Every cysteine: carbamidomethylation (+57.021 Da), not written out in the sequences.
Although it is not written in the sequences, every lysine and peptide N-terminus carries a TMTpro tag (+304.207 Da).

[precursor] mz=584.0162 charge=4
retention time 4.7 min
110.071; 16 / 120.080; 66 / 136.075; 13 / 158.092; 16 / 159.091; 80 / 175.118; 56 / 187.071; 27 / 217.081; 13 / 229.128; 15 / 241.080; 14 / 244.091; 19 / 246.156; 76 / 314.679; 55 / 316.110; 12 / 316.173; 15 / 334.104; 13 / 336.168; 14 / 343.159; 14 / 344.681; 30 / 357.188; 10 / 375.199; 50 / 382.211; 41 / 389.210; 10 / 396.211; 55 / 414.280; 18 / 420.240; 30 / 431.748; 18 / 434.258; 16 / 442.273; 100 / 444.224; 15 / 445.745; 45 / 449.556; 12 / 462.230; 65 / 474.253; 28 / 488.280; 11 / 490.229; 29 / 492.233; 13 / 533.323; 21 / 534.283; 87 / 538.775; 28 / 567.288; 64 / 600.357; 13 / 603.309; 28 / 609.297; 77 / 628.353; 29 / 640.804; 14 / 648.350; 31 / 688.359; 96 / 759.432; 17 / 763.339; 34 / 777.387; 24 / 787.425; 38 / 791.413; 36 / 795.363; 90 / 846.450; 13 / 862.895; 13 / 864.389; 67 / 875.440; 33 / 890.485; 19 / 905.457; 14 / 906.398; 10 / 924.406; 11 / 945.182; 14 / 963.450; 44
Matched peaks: y1 +R (175.118), y2 +A (246.156), y3 +E (375.199), y4 +S (462.230), y5 +F (609.297), y7 +GE (795.363), y8 +E (924.406), b1 +H (442.273), b2 +W (628.353), b2^2 (314.679), b3 +Y (791.413), b3^2 (396.211), b4 +V (890.485), b4^2 (445.745), b5^2 +G (474.253), b6^2 +E (538.775), b7^2 +G (567.288), b8^2 +M[Oxidation] (640.804), y1-17 (158.092), y2-17 (229.128), y3-18 (357.188), y4-18 (444.224), y8-18 (906.398), a1 (414.280), a2 (600.357), int(GE) (187.071), int(SE) (217.081), int(GEG) (244.091), int(EGM[Oxidation]) (334.104), int(VGEG) (343.159), Imm-H (110.071), Imm-F (120.080), Imm-Y (136.075), Imm-W (159.091)
Putative peptide: HWYVGEGM[Oxidation]EEGEFSEAR 99%
Mods: oxidation on M8
Matched intensity: 60%
Cleavages seen: 15 of 16
Order taken from the database: G11-E12

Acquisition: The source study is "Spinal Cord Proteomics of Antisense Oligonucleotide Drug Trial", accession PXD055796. Species of origin: Homo sapiens. The proteins were cleaved with trypsin. Peptides were fragmented with HCD and the spectra were recorded on Orbitrap Astral.